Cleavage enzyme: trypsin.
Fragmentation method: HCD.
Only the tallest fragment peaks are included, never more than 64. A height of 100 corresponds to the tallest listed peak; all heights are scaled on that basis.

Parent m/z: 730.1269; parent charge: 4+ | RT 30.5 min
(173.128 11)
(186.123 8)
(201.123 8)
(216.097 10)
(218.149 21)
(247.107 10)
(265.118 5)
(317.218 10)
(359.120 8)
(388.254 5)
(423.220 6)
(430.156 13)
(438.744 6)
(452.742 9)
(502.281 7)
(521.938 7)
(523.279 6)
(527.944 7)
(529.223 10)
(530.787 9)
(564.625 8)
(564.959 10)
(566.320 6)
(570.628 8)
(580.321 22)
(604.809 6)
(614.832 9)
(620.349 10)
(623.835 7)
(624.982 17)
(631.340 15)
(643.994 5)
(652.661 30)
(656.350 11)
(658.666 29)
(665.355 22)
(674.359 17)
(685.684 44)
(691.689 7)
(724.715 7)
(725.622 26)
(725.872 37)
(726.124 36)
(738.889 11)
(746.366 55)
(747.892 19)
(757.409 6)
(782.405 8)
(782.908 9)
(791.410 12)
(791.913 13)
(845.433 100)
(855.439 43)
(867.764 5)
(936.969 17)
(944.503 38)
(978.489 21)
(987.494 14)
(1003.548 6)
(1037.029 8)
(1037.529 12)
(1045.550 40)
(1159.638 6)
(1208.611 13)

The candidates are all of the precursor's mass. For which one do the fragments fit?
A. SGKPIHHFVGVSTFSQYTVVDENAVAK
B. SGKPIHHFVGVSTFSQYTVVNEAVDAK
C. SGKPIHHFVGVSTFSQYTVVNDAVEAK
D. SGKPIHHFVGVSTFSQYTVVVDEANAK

A. b and y ions matched to peaks: 35 for A, 31 for B, 31 for C and 31 for D.

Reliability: confident, 99%
What each peak is: y8 at 845.43; y7 at 746.37; b16²⁺ at 855.44; y10 at 1045.55; y9 at 944.50; prec-NH3⁴⁺ at 725.87; prec-NH3⁴⁺ isotope at 726.12; b18³⁺ at 658.67; prec-H2O⁴⁺ at 725.62; b13-H2O²⁺ at 665.36; b11²⁺ at 580.32; b18-H2O²⁺ at 978.49; y2 at 218.15; b14²⁺ at 747.89; b17²⁺ at 936.97; b17³⁺ at 624.98; b13²⁺ at 674.36; y6 at 631.34; b18²⁺ at 987.49; b15²⁺ isotope at 791.91; int. DENA at 430.16; y11 at 1208.61; b15²⁺ at 791.41; b19²⁺ isotope at 1037.53; b14-H2O²⁺ at 738.89; b6 at 620.35; y3 at 317.22; int. YT-H2O at 247.11; int. SQ at 216.10; b8²⁺ at 452.74; b15-H2O²⁺ isotope at 782.91; b10²⁺ at 530.79; b12-H2O²⁺ at 614.83; b15-H2O²⁺ at 782.41; b16³⁺ at 570.63; int. DEN at 359.12; int. GK at 186.12; y2-NH3 at 201.12; b19²⁺ at 1037.03; b15³⁺ at 527.94; b19³⁺ at 691.69; b12²⁺ at 623.84; b9²⁺ at 502.28; b20³⁺ at 724.72; b11 at 1159.64; b7 at 757.41; y8²⁺ at 423.22; y10²⁺ at 523.28; b9 at 1003.55; y11²⁺ at 604.81; b24³⁺ at 867.76; y4 at 388.25; int. YT at 265.12